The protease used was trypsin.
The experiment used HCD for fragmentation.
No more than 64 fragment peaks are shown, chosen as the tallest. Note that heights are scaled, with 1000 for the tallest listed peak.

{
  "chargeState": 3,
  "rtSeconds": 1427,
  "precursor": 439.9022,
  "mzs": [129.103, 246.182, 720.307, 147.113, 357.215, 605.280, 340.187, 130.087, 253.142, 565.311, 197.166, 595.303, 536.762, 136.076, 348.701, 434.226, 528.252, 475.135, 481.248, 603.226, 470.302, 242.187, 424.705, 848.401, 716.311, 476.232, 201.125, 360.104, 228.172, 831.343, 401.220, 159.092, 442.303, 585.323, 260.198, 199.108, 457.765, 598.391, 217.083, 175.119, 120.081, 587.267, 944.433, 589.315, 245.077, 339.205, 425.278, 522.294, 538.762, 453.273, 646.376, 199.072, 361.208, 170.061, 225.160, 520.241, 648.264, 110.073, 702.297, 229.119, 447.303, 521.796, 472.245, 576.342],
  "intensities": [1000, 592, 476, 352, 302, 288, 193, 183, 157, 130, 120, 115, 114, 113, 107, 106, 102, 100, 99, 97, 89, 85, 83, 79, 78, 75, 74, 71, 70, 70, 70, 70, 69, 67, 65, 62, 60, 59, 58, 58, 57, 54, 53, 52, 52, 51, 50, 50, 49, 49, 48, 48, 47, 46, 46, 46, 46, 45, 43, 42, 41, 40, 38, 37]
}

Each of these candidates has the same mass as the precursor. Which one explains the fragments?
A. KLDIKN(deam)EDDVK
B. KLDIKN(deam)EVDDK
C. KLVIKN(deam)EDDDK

A fits best. Matched b and y ions: 16 for A, 13 for B and 4 for C.

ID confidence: secure
Fragment annotation: 129.103 [y1-H2O], 246.182 [y2], 720.307 [y6], 147.113 [y1], 357.215 [b3], 605.280 [y5], 340.187 [b3-NH3], 130.087 [y1-NH3], 595.303 [y10^2+], 536.762 [b9^2+], 348.701 [b6-NH3^2+], 434.226 [prec-NH3^3+], 528.252 [b9-NH3^2+], 475.135 [internal N(deam)EDD], 481.248 [y8^2+], 470.302 [b4], 242.187 [b2], 424.705 [y7^2+], 848.401 [y7], 476.232 [y4], 201.125 [internal LD-CO], 360.104 [internal N(deam)ED], 228.172 [y2-H2O], 442.303 [a4], 598.391 [b5], 217.083 [internal N(deam)E-CO], 587.267 [y5-H2O], 245.077 [internal N(deam)E], 339.205 [b3-H2O], 538.762 [y9^2+], 453.273 [b4-NH3], 361.208 [y3], 225.160 [b2-NH3], 702.297 [y6-H2O], 229.119 [internal LD], 472.245 [y8-H2O^2+]